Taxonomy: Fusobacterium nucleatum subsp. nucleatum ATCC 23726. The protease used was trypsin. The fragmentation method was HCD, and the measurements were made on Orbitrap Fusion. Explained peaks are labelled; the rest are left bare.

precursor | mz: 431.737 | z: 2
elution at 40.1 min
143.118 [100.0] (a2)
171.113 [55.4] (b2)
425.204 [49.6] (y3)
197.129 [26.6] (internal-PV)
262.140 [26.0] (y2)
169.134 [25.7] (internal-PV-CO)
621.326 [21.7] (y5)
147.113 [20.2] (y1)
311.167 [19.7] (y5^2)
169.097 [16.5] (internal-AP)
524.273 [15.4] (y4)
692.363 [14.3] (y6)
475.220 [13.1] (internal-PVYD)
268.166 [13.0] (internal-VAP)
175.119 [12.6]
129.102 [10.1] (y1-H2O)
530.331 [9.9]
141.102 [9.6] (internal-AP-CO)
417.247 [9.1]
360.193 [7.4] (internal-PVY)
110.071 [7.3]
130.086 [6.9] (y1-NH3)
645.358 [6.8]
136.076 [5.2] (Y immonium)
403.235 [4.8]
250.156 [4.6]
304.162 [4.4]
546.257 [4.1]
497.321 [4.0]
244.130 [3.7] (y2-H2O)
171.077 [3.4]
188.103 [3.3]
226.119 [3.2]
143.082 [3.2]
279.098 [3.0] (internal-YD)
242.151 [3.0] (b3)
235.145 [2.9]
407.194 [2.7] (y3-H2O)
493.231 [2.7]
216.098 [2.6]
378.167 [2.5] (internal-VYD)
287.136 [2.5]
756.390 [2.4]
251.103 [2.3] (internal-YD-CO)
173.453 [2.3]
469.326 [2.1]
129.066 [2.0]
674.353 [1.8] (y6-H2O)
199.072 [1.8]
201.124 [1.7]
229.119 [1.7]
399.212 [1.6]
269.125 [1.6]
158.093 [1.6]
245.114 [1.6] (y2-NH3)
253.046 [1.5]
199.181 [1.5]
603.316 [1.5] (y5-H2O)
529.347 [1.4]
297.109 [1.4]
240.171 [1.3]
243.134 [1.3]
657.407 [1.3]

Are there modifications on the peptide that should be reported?
No modifications to list.

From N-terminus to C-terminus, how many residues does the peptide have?
It contains 8 residues.

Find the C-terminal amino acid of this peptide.
Lysine, written K.

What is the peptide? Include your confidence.
AVAPVYDK, probability 0.99

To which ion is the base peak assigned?
The m/z 143.118 peak is a2, meaning the first 2 residues (AV), charge 1+, minus CO.

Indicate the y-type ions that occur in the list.
y1, y2, y3, y4, y5 and y6.

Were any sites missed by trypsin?
Missed sites: 0.

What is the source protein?
Bacterial extracellular solute-binding protein, family 7 (HMPREF0397_0438, D5RB53), residues 313 to 320.